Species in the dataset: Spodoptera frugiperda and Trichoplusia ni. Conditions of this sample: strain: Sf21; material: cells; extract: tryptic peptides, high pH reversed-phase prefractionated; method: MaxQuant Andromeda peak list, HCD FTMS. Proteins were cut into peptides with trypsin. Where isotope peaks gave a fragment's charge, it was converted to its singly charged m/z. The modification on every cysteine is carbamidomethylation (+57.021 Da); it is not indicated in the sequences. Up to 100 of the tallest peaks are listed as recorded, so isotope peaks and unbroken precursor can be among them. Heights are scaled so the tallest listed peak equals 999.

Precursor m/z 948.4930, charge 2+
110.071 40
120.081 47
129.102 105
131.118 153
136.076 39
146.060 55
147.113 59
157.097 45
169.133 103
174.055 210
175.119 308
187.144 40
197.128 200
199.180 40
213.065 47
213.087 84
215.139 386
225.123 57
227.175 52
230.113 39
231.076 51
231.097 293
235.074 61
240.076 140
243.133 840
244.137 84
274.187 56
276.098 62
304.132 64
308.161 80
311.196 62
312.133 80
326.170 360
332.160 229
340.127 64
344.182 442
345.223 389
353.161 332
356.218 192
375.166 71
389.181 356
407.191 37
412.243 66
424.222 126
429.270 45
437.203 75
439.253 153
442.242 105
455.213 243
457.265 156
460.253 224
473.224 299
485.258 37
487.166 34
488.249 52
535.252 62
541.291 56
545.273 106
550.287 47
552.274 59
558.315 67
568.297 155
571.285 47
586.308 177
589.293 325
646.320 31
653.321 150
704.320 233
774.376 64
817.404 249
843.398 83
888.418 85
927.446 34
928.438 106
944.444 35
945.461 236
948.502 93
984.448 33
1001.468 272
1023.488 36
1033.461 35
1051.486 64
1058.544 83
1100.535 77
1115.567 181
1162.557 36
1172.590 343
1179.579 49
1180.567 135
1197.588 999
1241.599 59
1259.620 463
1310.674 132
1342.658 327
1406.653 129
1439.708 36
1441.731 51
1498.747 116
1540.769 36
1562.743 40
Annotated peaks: y1 = 147.11 | y3 = 424.22 | y4 = 552.27 | y5 = 653.32 | y6 = 843.40 | y7 = 944.44 | y8 = 1001.47 | y9 = 1100.54 | y10 = 1197.59 | y11 = 1310.67 | y12 = 1439.71 | y13 = 1540.77 | b2 = 243.13 | b3 = 356.22 | b4 = 457.27 | b5 = 586.31 | y1-18 = 129.10 | y3-17 = 407.19 | y4-17 = 535.25 | y8-17 = 984.45 | y10-18 = 1179.58 | y10-17 = 1180.57 | b2-18 = 225.12 | b4-18 = 439.25 | b5-18 = 568.30 | a2 = 215.14 | a4 = 429.27 | a5 = 558.32 | EIT-18 internal = 326.17 | EIT internal = 344.18 | EITE internal = 473.22 | PVGTW[+3.9949] internal = 545.27 | PVGTW[+3.9949]T internal = 646.32 | immonium Y = 136.08 | b2 iso1 = 244.14
Proposed peptides: {"IEITELPVGTW[+3.9949]TQNYK": "fairly confident, 90%"}
PTMs: oxidation to kynurenine on W11
Monoisotopic mass: 1894.9676 Da
Bonds covered: 13 of 15
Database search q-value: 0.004
Order taken from the database: I1-E2, N14-Y15